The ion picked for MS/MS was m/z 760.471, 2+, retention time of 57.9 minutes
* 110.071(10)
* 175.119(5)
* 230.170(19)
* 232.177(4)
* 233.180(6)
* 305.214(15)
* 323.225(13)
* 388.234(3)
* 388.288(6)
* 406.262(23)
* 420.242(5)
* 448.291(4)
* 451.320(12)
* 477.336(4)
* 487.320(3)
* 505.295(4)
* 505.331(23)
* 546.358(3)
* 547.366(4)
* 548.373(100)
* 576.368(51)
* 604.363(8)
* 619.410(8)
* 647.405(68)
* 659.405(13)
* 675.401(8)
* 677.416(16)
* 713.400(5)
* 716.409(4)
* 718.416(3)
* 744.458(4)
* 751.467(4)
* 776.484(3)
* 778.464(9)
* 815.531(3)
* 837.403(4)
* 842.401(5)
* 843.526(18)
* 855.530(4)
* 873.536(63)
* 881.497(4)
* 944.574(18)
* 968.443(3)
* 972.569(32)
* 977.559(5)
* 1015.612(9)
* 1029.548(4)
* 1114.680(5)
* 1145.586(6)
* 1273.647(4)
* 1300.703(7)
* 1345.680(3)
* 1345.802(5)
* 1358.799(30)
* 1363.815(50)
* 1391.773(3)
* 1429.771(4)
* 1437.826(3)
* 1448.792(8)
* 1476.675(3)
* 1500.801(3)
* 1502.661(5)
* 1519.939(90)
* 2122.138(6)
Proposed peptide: (+304.21)-TVAAPVEPK(+304.21) (99%)
PTMs: a TMTpro tag on the N-terminus and a TMTpro tag on K9
Share of listed intensity explained: 67%
Bond coverage: 8 of 8
Taxon: Rattus norvegicus
Peak assignments: whole tag 305.214; b(1) 406.262; y(1) 451.320; a(2) 477.336; b(2)-H2O 487.320; b(2) 505.331; y(2) 548.373; b(3) 576.368; a(4) 619.410; b(4) 647.405; y(3)-H2O 659.405; y(3) 677.416; b(5) 744.458; precursor-H2O²⁺ 751.467; y(4) 776.484; a(6) 815.531; b(6) 843.526; y(5)-H2O 855.530; y(5) 873.536; y(6) 944.574; b(7) 972.569; y(7) 1015.612; y(8) 1114.680; precursor 1519.939

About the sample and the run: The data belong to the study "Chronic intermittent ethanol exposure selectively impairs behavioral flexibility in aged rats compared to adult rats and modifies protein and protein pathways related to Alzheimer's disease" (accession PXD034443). Sample species: Rattus norvegicus. Sample details: material: hippocampus; time: young adult (8 weeks old at start); tmt mix: ethanol gavage and water gavage rats; fraction: 3. Proteolytic enzyme: trypsin. Analysis was carried out on Q Exactive HF.